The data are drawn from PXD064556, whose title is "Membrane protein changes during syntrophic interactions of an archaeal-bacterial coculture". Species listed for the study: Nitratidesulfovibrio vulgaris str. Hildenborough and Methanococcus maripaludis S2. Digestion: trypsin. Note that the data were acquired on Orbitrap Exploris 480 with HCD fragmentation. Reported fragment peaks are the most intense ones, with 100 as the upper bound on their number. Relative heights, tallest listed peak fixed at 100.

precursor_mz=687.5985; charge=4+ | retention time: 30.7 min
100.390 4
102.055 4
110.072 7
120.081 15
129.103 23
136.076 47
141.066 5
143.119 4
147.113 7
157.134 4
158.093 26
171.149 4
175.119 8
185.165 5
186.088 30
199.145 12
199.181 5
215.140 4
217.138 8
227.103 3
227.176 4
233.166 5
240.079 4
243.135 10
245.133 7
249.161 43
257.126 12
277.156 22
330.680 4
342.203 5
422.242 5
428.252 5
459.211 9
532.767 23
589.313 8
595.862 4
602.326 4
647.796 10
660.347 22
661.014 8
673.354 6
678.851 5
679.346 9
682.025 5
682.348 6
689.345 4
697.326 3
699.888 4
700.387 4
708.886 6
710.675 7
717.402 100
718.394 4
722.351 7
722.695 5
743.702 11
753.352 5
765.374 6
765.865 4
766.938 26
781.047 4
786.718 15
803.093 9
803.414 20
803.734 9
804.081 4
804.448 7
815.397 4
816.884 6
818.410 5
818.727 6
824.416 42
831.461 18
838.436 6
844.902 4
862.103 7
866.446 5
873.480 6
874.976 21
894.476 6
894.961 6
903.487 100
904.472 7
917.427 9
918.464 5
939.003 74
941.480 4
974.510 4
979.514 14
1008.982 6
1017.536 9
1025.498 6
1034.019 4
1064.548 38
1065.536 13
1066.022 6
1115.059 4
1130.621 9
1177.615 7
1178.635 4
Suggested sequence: YLLEVLDNVTRHPESDLSEDM(ox)KK - 99%
Modifications: oxidation on M21; Elemental formula: C118H191N31O42S; Bonds covered: 12 of 22; Protein: Pyruvate carboxylase (DVU_1834, Q72B06); Taxon: Nitratidesulfovibrio vulgaris; Neutral mass: 2746.365 Da; Stretches of unproven order: D7-V9, T10-H12, P13-D16, S18-D20, M21-K22
Identified fragments:
| m/z | ion |
|---|---|
| 102.055 | Imm-E |
| 110.072 | Imm-H |
| 129.103 | y(1)-H2O |
| 136.076 | Imm-Y |
| 147.113 | y(1) |
| 249.161 | a(2) |
| 277.156 | b(2) |
| 342.203 | internal LEV |
| 422.242 | y(3) |
| 647.796 | y(11)++ |
| 689.345 | y(6)-CH4SO |
| 710.675 | y(18)+++ |
| 718.394 | b(12)-H2O++ |
| 743.702 | y(19)+++ |
| 753.352 | y(6) |
| 786.718 | y(20)+++ |
| 824.416 | y(21)+++ |
| 844.902 | y(14)++ |
| 862.103 | y(22)+++ |
| 941.480 | b(16)++ |
| 1008.982 | y(17)++ |
| 1115.059 | y(19)++ |